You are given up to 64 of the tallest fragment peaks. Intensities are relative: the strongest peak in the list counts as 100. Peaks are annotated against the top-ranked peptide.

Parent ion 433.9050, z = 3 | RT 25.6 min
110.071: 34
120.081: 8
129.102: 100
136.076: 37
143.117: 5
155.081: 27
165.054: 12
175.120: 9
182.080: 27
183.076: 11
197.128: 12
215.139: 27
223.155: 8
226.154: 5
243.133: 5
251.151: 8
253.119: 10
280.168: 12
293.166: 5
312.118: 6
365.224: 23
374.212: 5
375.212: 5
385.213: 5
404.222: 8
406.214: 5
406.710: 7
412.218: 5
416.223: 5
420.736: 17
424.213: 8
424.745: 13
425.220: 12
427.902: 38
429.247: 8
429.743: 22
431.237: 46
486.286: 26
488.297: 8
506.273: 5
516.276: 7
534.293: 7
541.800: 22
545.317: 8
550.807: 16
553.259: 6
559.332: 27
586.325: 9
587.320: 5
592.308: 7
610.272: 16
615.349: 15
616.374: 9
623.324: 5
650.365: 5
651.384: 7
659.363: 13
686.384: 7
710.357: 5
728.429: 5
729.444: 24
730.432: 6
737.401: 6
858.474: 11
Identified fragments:
y3 374.212
y4 431.237
y5 559.332
y5^2 280.168
y7 729.444
y7^2 365.224
y8 858.474
y8^2 429.743
y9^2 486.286
y10^2 550.807
y11^2 586.325
y8-18^2 420.736
y10-18^2 541.800
b2-17 183.076
b3-17 312.118
b4-18 424.213
b5-18 553.259
b6-18 610.272
parent-18^3 427.902
Peptide call: QAEIEGLKGQRA
Confidence in the match: very high, 99%
Elemental formula: C54H94N18O19
Monoisotopic mass: 1298.6943 Da
Share of listed intensity explained: 39%
Bonds covered: 8 of 11
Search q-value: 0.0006
Taxon: Homo sapiens
Residues the ladder does not order: G6-L7, Q10-A12

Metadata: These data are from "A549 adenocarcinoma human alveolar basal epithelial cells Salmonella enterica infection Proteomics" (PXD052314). The study covers Escherichia coli and Homo sapiens. Experimental condition: strain: A549; material: cells. Sample preparation did not include digestion with a protease. Instrument: Orbitrap Exploris 480, HCD.